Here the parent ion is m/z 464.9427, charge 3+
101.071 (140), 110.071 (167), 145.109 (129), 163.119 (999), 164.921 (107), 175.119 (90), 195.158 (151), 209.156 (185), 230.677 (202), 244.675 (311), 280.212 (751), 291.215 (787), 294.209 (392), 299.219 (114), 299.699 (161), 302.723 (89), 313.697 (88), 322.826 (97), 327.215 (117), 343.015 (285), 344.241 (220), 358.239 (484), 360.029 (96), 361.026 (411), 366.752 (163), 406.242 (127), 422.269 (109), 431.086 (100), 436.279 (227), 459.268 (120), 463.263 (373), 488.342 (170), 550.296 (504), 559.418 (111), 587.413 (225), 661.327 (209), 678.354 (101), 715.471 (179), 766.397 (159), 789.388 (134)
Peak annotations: y1 291.215 | y2 406.242 | y3 463.263 | y4 550.296 | y5 678.354 | b1^2 209.156 | b2 488.342 | b2^2 244.675 | b3 587.413 | b3^2 294.209 | b4 715.471 | b4^2 358.239 | b5^2 422.269 | y5-17 661.327 | y6-17 789.388 | a3 559.418 | precursor-17^3 459.268 | immonium Q 101.071 | cleaved tag 145.109
Top candidate: [+144.1021]-K[+144.1021]AVQQSGDK[+144.1021]
Conf.: firm
Modified residues: an iTRAQ 4-plex tag on the N-terminus, an iTRAQ 4-plex tag on K1 and an iTRAQ 4-plex tag on K9 | Chemical formula: C51[13C]9H105N16[15N]3O18 | Precursor mass error: -2.5 ppm | Intensity explained: 50% | Bond coverage: 8 of 8 | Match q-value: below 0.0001 | Protein: UPF0729 protein C18orf32 homolog (Q91WE4) | Position in protein: 35-43 | Organism: Mus musculus

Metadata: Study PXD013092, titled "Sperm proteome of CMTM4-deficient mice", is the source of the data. Taxonomy: Mus musculus. Recorded for this sample: material: sperm; itraq mix: Cmtm4 knockout and wild type. Enzymatic digestion was performed using trypsin. Acquisition instrument: Q Exactive.